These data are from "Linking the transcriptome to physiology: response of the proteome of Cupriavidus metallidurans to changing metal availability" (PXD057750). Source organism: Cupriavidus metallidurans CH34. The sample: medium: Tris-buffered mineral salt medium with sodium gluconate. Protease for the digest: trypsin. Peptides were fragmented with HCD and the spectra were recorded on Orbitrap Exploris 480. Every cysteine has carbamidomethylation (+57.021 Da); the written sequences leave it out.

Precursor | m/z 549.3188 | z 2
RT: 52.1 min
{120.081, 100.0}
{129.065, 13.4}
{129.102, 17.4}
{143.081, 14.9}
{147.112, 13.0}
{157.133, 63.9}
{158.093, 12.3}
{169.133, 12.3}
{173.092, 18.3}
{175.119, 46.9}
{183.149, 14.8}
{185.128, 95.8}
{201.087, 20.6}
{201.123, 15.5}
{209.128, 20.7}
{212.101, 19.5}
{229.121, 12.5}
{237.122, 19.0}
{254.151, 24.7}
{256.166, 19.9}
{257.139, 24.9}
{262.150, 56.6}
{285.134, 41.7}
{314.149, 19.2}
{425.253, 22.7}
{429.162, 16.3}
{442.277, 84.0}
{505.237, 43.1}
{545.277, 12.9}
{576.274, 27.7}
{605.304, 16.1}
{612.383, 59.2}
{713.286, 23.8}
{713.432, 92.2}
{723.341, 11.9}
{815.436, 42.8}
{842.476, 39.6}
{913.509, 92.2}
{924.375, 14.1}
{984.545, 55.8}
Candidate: IAAETGLPVAR
P(correct): 99%
Formula: C48H84N14O15
Theoretical neutral mass: 1096.6241 Da
Measured neutral mass: 1096.623 Da
Residues the ladder does not order: G6-L7, P8-A10
Assignments: AA internal (143.081); a2 (157.133); y1-NH3 (158.093); AE-CO internal (173.092); y1 (175.119); b2 (185.128); AE internal (201.087); b3 (256.166); y4-NH3 (425.253); y4 (442.277); y6 (612.383); y7 (713.432); y8 (842.476); y9 (913.509); y10 (984.545)